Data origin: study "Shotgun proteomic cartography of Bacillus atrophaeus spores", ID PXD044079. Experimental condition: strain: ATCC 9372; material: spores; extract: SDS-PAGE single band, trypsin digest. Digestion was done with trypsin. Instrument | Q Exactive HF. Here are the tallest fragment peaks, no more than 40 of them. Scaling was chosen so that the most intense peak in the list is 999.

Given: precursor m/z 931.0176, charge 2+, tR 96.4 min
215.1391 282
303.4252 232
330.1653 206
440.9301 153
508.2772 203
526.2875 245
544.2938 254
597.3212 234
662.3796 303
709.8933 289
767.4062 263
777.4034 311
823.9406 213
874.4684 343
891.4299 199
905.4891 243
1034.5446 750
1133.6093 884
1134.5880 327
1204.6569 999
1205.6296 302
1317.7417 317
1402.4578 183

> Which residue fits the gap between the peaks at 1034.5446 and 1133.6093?
The peaks are 99.0647 apart, matching valine (V) with residue mass 99.0684.

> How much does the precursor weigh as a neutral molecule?
Mass (neutral) 1860.021 Da, computed as (m/z − 1.00728) × 2.

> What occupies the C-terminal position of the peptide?
It is arginine (R).

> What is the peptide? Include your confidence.
  ITIDTLAVEKDSISLSR | 0.99

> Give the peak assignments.
- 1204.66: y11
- 1133.61: y10
- 1034.54: y9
- 874.47: y16++
- 1317.74: y12
- 777.40: y7
- 662.38: y6
- 709.89: y13++
- 215.14: b2
- 767.41: y14++
- 544.29: b5
- 526.29: b5-H2O
- 905.49: y8
- 823.94: y15++
- 330.17: internal TID

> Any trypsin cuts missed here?
Missed cleavages: 1; C-terminal to K10.

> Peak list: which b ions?
b2 and b5.

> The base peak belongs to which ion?
The peak at m/z 1204.6569 is the ion y11, which here means the last 11 residues (AVEKDSISLSR), charge 1+.